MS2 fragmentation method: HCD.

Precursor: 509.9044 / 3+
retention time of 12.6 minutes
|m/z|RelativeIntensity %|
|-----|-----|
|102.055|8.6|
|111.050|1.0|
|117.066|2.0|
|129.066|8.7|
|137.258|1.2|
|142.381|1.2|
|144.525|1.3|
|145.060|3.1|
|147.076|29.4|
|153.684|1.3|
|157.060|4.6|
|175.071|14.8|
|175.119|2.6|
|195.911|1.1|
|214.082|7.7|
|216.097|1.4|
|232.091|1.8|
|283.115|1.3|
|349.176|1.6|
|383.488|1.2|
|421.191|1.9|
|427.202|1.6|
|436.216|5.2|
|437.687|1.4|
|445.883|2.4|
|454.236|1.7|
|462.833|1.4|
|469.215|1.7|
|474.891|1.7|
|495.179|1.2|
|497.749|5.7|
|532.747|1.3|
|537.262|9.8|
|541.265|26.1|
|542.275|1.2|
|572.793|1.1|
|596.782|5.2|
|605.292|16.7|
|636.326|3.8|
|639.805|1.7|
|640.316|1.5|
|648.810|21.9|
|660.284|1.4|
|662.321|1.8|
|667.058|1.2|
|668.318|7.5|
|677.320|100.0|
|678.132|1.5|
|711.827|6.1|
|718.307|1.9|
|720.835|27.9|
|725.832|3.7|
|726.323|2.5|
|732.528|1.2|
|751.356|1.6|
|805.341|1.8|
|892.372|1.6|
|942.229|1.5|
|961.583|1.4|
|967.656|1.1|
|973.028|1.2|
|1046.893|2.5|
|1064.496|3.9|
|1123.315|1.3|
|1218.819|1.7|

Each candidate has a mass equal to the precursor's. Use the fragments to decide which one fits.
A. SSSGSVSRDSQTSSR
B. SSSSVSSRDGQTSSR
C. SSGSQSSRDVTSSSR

Candidate C. Matched fragment ions of the b and y series: 5 for A, 4 for B and 15 for C.

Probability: 99%
Fragment assignments: 677.32 is y13(2+); 147.08 is a2; 720.84 is y14(2+); 541.27 is y10(2+); 648.81 is y12(2+); 605.29 is y11(2+); 175.07 is b2; 537.26 is y5; 214.08 is b3-H2O; 668.32 is y13-H2O(2+); 711.83 is y14-H2O(2+); 497.75 is y9(2+); 436.22 is y4; 596.78 is y11-NH3(2+); 157.06 is b2-H2O; 1064.50 is y10-NH3; 636.33 is y6; 145.06 is internal SG; 175.12 is y1; 117.07 is internal SG-CO; 232.09 is b3; 454.24 is y8(2+); 639.81 is y12-H2O(2+); 751.36 is y7; 892.37 is b9; 216.10 is internal SQ; 437.69 is b9-H2O(2+); 532.75 is y10-NH3(2+)